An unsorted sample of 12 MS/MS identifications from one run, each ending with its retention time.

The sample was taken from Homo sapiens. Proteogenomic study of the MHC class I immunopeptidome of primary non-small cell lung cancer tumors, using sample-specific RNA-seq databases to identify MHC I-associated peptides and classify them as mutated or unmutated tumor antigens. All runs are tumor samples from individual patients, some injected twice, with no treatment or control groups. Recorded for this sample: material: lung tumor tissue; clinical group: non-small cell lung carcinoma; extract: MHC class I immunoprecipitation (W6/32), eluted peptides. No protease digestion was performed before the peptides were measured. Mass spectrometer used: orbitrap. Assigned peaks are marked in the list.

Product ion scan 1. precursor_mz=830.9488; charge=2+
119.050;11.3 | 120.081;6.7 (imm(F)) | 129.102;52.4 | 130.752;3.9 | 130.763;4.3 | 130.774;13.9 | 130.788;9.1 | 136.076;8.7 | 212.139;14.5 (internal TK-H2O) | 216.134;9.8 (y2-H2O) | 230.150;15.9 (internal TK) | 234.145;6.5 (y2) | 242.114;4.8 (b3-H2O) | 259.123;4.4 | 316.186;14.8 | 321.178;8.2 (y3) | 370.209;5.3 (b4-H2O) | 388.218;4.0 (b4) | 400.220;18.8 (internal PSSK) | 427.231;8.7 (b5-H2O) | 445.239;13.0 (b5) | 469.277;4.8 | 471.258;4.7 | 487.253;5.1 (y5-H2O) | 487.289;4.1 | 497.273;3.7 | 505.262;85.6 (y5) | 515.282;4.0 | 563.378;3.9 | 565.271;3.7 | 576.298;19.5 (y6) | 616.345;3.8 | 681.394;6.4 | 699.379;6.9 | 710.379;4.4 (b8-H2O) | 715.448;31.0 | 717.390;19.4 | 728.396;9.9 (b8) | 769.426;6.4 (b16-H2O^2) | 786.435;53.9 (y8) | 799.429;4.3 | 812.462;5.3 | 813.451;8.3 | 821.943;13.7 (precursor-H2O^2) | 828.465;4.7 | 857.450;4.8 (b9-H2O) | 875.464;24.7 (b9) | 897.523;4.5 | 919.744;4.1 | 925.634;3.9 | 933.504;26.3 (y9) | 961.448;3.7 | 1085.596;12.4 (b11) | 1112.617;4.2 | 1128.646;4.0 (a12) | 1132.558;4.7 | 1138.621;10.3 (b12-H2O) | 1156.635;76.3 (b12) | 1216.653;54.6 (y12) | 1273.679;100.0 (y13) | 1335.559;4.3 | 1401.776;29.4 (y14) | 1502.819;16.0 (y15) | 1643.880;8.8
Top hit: ASTKGPSVFPLAPSSKS (confidence 99%)
RT: 56.1 min

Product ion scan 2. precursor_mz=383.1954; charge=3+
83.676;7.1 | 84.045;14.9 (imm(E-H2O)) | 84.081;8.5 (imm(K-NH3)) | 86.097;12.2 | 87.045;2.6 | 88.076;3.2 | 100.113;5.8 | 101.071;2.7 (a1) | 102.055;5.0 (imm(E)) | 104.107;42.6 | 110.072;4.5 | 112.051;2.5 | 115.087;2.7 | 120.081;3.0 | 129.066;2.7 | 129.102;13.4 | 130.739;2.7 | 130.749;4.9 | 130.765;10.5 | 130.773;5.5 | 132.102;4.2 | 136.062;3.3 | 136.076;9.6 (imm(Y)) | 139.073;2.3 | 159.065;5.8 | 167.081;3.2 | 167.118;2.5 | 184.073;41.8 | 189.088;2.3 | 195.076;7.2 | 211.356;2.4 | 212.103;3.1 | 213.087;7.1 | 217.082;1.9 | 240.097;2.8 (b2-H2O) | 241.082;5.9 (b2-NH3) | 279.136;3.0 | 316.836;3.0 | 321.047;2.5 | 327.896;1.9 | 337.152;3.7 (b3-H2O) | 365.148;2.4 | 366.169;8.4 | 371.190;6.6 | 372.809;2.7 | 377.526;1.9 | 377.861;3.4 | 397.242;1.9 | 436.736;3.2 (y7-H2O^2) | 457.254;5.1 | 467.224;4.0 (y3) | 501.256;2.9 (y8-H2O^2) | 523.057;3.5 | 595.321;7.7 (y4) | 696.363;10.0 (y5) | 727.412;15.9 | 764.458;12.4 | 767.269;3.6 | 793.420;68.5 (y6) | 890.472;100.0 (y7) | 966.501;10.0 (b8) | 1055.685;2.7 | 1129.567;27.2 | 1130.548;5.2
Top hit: QEPPTKREY (confidence 99%)
RT: 21.9 min

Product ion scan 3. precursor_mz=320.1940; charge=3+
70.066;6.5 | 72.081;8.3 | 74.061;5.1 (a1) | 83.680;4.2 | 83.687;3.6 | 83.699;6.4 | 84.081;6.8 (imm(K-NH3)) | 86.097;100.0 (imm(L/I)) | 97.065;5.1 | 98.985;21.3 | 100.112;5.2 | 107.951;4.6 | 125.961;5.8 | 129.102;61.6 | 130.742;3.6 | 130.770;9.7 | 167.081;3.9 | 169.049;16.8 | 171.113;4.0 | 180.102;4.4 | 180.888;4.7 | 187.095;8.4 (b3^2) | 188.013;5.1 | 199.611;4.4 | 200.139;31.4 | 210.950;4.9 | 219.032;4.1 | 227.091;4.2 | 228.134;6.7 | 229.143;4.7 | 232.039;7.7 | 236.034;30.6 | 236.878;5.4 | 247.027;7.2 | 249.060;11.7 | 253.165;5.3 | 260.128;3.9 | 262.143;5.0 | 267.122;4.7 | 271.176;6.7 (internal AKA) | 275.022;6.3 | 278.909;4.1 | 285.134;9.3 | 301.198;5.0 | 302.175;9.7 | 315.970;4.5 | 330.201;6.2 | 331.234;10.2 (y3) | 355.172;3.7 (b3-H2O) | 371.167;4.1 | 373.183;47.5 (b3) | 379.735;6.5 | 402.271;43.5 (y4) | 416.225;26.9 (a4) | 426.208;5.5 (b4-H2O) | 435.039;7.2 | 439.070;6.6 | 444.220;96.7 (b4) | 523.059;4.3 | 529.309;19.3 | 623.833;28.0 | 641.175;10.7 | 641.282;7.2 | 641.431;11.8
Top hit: TRDALAKAL (confidence 99%)
RT: 44.6 min

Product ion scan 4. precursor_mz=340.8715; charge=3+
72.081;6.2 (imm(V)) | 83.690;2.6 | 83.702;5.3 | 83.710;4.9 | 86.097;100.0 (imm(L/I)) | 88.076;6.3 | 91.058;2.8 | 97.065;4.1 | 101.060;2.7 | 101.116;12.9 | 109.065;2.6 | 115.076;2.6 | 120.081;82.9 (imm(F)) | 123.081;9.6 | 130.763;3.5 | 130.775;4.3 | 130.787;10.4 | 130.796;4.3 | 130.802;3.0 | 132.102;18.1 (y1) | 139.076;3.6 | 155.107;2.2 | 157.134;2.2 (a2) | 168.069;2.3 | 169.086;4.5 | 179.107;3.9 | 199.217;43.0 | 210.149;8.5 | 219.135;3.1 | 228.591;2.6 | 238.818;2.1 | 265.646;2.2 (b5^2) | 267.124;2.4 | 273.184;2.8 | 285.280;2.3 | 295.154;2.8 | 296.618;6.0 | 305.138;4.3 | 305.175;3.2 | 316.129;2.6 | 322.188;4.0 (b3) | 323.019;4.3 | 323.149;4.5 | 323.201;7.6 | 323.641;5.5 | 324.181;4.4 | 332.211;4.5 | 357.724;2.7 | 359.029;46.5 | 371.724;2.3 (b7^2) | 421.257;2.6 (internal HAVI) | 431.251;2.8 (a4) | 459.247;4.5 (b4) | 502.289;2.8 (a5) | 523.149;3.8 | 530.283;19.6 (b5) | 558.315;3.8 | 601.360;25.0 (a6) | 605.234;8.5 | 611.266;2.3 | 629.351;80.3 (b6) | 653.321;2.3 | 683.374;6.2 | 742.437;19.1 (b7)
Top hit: ALHHAVIFL (confidence 99%)
RT: 71.9 min

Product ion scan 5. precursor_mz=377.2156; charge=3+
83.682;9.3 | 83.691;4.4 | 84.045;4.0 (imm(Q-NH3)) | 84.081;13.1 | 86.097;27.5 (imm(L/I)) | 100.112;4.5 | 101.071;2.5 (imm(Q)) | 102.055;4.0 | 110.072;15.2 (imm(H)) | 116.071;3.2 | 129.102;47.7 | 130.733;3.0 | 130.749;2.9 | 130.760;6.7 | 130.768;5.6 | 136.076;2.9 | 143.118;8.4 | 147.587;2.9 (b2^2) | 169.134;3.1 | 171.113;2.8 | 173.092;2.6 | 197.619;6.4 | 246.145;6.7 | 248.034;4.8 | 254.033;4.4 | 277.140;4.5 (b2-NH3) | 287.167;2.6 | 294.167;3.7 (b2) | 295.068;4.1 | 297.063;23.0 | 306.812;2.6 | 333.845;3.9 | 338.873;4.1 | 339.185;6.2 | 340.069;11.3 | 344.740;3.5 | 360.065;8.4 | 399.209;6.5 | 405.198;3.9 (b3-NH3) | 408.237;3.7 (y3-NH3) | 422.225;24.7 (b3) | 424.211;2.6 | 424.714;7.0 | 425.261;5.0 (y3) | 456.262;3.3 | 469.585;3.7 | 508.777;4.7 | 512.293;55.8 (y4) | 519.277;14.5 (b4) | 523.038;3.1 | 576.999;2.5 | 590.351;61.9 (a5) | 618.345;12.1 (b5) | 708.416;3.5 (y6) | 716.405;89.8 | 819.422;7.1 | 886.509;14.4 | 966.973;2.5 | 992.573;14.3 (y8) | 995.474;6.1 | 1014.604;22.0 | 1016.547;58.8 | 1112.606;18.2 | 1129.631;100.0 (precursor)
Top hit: HRQPVSHRL (confidence 99%)
RT: 18.4 min

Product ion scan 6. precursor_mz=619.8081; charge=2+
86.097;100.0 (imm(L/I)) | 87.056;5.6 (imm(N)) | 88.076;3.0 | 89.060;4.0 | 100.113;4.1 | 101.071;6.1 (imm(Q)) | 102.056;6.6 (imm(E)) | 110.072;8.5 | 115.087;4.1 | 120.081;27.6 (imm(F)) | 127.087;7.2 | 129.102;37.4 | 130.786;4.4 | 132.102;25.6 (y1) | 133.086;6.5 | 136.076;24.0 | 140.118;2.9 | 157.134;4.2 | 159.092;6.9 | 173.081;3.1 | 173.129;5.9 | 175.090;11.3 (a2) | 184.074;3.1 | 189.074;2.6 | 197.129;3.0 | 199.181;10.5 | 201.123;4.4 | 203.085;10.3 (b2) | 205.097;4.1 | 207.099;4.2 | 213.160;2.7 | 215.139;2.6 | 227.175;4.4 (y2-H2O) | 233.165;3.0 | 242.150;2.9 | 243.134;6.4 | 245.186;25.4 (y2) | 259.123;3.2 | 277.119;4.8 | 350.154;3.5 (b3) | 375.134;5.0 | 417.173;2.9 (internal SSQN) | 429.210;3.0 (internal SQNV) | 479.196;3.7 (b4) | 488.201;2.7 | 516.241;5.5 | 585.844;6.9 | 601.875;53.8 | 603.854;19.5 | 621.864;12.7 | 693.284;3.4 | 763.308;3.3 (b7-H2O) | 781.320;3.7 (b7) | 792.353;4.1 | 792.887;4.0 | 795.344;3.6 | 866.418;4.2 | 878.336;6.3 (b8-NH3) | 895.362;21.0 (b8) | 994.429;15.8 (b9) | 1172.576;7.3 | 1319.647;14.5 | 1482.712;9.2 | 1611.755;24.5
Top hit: AMFESSQNVLL (confidence 99%)
RT: 77.2 min

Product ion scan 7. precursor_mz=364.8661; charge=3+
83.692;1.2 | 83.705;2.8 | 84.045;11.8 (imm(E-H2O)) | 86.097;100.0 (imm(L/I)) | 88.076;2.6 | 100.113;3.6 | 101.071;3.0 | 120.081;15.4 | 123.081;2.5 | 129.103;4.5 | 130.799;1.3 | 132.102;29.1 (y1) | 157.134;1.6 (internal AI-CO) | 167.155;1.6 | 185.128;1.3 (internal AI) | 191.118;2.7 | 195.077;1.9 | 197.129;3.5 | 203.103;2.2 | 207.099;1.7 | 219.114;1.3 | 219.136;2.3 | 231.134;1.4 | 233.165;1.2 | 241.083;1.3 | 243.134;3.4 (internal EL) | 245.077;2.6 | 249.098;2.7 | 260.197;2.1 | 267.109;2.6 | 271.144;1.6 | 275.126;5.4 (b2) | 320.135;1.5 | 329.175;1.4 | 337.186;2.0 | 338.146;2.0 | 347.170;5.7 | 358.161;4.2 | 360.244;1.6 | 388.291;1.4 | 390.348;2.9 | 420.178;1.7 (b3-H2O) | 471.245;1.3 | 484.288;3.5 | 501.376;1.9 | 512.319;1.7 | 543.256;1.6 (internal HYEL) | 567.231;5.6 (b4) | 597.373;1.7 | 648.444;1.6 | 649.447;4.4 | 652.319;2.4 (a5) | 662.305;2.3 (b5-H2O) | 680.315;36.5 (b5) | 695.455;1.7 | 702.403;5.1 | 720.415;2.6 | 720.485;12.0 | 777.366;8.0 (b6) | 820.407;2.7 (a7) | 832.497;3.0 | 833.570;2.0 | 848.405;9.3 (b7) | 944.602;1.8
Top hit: HHYELPAIL (confidence 99%)
RT: 73.0 min

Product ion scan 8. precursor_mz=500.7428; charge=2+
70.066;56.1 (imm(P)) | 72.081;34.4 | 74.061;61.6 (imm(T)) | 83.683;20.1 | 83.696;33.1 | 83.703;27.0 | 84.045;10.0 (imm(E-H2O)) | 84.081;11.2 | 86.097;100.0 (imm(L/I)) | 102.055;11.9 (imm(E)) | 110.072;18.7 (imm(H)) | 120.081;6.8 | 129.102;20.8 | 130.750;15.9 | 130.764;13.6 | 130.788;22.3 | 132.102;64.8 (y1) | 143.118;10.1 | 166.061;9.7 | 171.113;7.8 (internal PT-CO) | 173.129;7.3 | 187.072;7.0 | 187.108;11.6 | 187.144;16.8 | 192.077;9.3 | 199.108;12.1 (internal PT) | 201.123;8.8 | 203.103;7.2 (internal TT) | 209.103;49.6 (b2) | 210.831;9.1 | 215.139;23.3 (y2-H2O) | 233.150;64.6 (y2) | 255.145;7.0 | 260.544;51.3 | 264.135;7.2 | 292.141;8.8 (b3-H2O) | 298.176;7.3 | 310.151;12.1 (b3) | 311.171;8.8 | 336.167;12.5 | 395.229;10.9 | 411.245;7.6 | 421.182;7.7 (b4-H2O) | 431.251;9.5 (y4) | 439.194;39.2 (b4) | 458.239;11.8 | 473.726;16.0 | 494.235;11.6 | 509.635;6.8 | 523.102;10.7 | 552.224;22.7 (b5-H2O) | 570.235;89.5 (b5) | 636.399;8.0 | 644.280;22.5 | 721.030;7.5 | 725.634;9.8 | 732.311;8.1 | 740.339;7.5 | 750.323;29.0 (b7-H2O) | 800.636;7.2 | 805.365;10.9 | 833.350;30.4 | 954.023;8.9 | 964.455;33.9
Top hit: AHTEMPTTL (confidence 99%)
RT: 51.4 min

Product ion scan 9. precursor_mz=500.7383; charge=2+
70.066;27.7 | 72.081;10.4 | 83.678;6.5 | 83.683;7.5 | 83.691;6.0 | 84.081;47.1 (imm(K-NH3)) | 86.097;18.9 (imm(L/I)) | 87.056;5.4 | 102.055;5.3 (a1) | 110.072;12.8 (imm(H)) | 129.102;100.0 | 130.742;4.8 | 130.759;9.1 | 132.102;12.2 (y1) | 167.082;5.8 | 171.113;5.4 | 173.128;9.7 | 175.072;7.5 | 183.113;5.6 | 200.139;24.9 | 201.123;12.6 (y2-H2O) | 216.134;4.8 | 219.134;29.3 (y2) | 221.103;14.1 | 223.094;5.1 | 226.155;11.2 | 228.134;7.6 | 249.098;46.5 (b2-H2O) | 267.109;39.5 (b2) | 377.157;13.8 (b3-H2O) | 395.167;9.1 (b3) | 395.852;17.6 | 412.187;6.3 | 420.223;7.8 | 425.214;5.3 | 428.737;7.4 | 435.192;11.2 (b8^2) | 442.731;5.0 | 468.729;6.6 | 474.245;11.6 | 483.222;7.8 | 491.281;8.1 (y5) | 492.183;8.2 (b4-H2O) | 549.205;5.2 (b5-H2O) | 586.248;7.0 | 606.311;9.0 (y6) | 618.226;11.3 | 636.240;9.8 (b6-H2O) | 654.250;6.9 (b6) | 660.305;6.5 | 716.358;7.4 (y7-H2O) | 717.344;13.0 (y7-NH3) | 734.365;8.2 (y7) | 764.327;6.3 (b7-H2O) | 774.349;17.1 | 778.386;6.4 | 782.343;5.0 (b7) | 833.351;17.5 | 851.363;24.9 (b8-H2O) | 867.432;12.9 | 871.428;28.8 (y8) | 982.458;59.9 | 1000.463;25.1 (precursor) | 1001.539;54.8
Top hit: EHQDGSKSL (confidence 99%)
RT: 18.0 min

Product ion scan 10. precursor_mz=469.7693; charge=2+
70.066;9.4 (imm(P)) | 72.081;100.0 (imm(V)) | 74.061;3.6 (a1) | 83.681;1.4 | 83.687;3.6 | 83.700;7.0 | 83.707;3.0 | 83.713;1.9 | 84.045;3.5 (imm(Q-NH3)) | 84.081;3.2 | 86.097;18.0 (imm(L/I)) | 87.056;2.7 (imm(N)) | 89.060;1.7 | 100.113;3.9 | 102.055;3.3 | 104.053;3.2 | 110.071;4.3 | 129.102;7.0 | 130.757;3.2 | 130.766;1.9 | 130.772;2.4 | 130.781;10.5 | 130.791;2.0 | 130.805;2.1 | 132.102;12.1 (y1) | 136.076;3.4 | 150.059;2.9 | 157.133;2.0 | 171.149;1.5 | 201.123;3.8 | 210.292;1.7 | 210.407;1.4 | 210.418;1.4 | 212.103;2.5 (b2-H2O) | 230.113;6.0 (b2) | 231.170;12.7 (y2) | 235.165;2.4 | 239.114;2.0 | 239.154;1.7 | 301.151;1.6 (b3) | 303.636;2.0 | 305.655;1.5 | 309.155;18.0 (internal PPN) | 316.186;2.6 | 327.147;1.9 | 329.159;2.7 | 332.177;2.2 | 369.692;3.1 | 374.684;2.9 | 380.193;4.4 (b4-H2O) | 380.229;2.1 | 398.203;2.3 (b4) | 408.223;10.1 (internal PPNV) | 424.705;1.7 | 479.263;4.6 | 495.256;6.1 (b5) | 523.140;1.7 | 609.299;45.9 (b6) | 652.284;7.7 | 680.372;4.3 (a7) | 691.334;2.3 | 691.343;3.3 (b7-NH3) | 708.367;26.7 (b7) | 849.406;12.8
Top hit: TQAPPNVVL (confidence 99%)
RT: 58.1 min

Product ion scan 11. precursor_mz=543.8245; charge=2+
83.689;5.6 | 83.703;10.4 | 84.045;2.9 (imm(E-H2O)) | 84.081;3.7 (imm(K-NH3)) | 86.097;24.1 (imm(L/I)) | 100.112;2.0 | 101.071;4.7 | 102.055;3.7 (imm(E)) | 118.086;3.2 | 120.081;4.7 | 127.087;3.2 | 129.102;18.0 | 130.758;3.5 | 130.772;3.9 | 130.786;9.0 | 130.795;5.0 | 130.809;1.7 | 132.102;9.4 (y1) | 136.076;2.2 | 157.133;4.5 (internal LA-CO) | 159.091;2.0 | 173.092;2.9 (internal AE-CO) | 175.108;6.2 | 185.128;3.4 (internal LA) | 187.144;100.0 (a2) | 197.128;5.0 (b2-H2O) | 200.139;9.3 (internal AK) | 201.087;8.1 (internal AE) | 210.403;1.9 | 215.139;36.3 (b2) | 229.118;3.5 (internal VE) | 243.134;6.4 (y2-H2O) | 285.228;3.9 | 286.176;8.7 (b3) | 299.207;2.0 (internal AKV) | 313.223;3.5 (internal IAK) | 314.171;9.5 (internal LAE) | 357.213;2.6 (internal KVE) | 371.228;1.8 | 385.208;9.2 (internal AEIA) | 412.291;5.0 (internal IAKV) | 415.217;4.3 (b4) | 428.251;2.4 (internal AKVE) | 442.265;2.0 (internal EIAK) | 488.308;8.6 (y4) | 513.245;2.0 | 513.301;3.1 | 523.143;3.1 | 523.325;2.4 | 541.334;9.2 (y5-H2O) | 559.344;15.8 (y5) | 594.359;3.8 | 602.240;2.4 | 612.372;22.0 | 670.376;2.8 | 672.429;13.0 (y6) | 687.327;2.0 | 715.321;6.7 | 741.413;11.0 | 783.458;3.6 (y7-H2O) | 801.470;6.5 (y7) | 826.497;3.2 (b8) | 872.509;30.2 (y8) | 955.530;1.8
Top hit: TLAEIAKVEL (confidence 99%)
RT: 73.6 min

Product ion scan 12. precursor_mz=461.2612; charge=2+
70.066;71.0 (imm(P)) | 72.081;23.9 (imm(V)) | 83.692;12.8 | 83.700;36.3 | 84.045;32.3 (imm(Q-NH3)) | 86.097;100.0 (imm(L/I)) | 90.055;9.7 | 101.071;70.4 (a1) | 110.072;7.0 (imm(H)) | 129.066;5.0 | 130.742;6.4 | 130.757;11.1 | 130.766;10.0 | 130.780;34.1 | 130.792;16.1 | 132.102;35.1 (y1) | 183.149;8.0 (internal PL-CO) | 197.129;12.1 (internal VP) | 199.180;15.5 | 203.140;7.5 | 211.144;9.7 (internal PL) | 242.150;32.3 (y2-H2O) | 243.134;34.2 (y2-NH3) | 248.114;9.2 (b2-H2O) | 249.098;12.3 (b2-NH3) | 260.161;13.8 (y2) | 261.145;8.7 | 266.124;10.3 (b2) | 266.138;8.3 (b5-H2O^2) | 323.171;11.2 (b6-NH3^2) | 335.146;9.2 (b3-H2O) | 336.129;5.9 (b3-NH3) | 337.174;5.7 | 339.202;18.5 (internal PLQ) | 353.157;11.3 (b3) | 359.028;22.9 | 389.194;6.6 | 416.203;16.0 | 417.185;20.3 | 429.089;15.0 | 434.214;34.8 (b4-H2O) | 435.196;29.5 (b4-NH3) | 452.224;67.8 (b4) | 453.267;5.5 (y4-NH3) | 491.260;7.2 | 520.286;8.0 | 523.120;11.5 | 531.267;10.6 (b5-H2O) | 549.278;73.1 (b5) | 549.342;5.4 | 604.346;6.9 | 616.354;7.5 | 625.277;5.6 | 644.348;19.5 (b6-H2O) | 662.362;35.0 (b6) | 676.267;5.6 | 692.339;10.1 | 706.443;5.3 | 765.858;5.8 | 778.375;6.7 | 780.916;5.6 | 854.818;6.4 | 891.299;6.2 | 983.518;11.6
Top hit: QHSVPLQL (confidence 99%)
RT: 59.7 min